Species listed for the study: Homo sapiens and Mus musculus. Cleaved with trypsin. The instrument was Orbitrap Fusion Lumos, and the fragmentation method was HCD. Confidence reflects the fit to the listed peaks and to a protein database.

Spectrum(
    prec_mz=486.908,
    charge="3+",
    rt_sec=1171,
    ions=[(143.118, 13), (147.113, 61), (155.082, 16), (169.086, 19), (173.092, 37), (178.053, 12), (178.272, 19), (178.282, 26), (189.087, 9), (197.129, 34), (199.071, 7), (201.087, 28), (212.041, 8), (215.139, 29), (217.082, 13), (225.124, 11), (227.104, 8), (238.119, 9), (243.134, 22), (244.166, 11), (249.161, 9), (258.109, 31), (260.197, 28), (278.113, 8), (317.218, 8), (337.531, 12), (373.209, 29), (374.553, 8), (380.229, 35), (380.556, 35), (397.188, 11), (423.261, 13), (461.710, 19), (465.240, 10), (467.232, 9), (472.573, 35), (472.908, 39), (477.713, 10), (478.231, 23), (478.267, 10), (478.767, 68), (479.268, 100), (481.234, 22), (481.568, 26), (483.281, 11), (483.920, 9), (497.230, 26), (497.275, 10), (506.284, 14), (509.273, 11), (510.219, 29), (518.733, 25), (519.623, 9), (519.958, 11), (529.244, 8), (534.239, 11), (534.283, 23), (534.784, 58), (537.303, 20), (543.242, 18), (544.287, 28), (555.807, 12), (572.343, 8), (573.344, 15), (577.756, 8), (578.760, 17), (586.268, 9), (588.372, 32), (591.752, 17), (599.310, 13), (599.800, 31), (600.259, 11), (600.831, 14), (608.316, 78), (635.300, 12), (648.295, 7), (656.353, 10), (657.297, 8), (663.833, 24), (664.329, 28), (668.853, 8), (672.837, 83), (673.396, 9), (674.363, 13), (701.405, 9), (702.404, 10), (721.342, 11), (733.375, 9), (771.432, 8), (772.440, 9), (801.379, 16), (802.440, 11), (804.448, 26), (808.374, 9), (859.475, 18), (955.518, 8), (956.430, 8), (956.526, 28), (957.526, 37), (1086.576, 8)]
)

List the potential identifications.
(carb)-AEQERQHNYLK, 90%

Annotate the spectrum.
* 147.113 = y1
* 260.197 = y2
* 423.261 = y3
* 461.710 = b7(2+)
* 481.234 = precursor-NH3(3+)
* 481.568 = precursor-NH3(3+) isotope
* 510.219 = b8-NH3(2+)
* 518.733 = b8(2+)
* 537.303 = y4
* 544.287 = y8(2+)
* 591.752 = b9-NH3(2+)
* 599.310 = y9-H2O(2+)
* 599.800 = y9-NH3(2+)
* 600.259 = b9(2+)
* 608.316 = y9(2+)
* 648.295 = b10-NH3(2+)
* 657.297 = b5
* 663.833 = y10-H2O(2+)
* 664.329 = y10-NH3(2+)
* 672.837 = y10(2+)
* 674.363 = y5

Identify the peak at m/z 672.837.
For m/z 672.837, the assignment is y10(2+): the last 10 residues (EQERQHNYLK), charge 2+.

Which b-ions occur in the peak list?
b5, b7, b8 and b9.

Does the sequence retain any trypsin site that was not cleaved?
Missed cleavages: 1; C-terminal to R5.